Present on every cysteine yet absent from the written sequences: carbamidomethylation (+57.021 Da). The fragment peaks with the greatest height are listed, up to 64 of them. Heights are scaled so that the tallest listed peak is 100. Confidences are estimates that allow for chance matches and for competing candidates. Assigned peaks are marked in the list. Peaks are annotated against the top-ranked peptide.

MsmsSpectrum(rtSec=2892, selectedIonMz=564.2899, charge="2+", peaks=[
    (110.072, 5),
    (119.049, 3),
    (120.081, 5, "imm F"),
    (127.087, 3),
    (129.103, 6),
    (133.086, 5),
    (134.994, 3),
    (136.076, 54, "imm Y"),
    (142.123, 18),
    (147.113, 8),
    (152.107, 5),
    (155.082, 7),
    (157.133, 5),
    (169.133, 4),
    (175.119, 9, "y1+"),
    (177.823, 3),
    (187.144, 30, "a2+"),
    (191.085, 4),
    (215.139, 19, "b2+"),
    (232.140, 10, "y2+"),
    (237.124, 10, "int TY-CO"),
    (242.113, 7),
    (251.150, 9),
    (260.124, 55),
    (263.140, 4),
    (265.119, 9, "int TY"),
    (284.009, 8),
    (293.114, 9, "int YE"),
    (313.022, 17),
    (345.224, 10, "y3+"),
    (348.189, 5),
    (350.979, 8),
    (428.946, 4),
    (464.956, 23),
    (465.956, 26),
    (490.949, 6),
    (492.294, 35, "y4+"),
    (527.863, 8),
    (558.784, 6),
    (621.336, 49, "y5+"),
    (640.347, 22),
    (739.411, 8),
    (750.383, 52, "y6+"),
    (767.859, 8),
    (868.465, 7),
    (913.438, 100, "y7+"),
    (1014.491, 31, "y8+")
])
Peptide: LTYEEFLGR
Confidence in the match: 99%
Formula: C52H78N12O16 | Theoretical neutral mass: 1126.5659 Da | Error: -0.6 ppm | Matched intensity: 58% | Cleavages seen: 8 of 8 | Protein: RING finger protein 141 (RNF141, Q8WVD5) | Location: 33-41 | Neutral mass: 1126.565 Da

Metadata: The sample derives from Homo sapiens. Frag. method: HCD.